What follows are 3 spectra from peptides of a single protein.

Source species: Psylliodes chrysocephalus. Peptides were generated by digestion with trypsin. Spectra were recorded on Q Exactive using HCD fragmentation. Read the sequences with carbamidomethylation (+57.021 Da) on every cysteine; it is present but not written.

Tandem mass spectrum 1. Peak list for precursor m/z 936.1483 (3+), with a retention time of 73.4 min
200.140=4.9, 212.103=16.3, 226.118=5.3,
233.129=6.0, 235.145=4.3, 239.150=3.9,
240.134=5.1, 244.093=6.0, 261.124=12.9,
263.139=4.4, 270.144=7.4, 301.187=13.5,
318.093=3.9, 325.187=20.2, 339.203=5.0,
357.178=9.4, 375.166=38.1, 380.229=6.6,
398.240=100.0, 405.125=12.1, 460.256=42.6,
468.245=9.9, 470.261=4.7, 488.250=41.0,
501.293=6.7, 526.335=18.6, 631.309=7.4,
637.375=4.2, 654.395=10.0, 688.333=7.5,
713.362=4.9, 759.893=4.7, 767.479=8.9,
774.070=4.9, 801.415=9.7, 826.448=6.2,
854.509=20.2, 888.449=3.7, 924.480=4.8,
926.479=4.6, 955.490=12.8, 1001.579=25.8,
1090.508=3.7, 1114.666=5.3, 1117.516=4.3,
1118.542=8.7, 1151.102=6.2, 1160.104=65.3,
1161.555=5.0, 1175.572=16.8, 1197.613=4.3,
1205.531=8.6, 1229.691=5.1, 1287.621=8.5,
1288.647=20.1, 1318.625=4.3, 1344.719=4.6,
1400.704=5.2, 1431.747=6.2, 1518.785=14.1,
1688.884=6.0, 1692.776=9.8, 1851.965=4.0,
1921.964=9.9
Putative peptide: YPNIPGALEYGISSDDIFSLQKPPGK
Estimated confidence: 95%
Not ruled out: n/a
Interpreted peaks:
212.10  internal PN
226.12  internal PGA
233.13  a2
261.12  b2
301.19  y3
318.09  internal SDD
325.19  internal PNI
339.20  internal IPGA
375.17  b3
380.23  y4-18
398.24  y4
405.13  internal SSDD
460.26  a4
468.25  internal PGALE
488.25  b4
501.29  y9(2+)
526.34  y5
631.31  internal PGALEY
654.40  y6
713.36  b7
759.89  y14(2+)
767.48  y7
826.45  b8
854.51  y8
926.48  y17(2+)
955.49  b9
1001.58  y9
1114.67  y10
1151.10  y22-18(2+)
1160.10  y22(2+)
1175.57  b11
1229.69  y11
1288.65  b12
1344.72  y12
1431.75  y13
1518.79  y14
1688.88  y16
1692.78  b16
1851.97  y17

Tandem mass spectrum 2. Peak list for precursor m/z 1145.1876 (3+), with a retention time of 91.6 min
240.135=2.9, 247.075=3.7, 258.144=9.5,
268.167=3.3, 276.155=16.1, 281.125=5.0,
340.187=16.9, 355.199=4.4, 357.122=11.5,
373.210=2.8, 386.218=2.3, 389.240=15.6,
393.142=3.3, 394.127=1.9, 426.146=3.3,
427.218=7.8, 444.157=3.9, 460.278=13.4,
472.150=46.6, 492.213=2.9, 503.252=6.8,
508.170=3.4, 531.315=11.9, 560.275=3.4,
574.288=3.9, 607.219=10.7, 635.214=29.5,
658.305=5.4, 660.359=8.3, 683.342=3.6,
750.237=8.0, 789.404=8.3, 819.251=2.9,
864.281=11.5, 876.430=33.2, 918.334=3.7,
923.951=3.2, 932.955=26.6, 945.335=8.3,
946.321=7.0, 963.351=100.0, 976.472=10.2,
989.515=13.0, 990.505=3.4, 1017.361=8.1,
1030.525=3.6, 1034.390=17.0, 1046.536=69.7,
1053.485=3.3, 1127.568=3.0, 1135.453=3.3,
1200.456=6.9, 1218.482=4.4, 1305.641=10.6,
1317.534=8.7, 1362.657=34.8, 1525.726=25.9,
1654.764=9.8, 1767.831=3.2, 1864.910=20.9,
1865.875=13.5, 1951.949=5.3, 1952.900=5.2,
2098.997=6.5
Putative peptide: [Gln->pyro-Glu]-QNMDYDNVATTVFSPLEYGCVGLSEEAAIEK
Estimated confidence: 99%
Not ruled out: n/a
Interpreted peaks:
247.08  internal MD
258.14  y2-18
276.16  y2
340.19  internal PLE
357.12  b3
373.21  internal VATT
389.24  y3
393.14  internal YDN
394.13  internal DYD
427.22  internal SPLE
444.16  a4
460.28  y4
472.15  b4
492.21  internal YDNV
503.25  internal PLEY
508.17  internal DYDN
531.32  y5
560.28  internal PLEYG
607.22  a5
635.21  b5
660.36  y6
750.24  b6
789.40  y7
864.28  b7
876.43  y8
923.95  y17-18(2+)
932.96  y17(2+)
945.34  b8-18
946.32  b8-17
963.35  b8
976.47  y18(2+)
989.52  y9
1017.36  b9-17
1034.39  b9
1046.54  y10
1218.48  b11-18
1305.64  y12
1317.53  b12-18
1362.66  y13
1525.73  y14
1654.76  y15
1767.83  y16
1864.91  y17
1951.95  y18
2099.00  y19

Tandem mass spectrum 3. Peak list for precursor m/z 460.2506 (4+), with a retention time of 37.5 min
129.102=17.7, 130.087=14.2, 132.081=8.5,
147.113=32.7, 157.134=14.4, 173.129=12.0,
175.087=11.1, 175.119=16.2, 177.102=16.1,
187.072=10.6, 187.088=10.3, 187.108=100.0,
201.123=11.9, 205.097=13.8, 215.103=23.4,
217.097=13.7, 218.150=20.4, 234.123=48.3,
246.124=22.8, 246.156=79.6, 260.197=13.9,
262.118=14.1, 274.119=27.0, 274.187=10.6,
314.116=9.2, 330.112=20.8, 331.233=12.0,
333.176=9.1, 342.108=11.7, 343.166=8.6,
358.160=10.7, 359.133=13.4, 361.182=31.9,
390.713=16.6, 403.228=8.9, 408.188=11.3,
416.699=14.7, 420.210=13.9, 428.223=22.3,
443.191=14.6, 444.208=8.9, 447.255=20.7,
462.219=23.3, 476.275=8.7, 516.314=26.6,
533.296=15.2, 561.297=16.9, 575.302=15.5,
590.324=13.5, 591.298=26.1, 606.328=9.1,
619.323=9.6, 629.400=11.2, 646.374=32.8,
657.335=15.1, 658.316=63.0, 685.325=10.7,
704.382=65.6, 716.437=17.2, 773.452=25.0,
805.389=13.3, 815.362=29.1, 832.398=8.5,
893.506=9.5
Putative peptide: KLMHQAALLGEAIEDAK
Estimated confidence: 99%
Not ruled out: n/a
Interpreted peaks:
129.10  y1-18
130.09  y1-17
147.11  y1
201.12  y2-17
218.15  y2
333.18  y3
390.71  b7(2+)
444.21  y4-18
447.26  b8(2+)
462.22  y4
575.30  y5
832.40  y8
893.51  b8
Likely also present: FGSLIEVR (2+, m/z 460.76): y1 175.12, b2 205.10, y2 274.19, y3 403.23, y4 516.31, y5 629.40, y7 773.45

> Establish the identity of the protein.
thioredoxin-disulfide reductase (NADPH) (PSYICH_LOCUS8574, A0A9P0GGZ1).

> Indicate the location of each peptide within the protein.
KLMHQAALLGEAIEDAK (113-129), YPNIPGALEYGISSDDIFSLQKPPGK (213-238), QNMDYDNVATTVFSPLEYGCVGLSEEAAIEK (404-434).

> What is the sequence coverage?
Covered: 74 of 540 residues = 14%.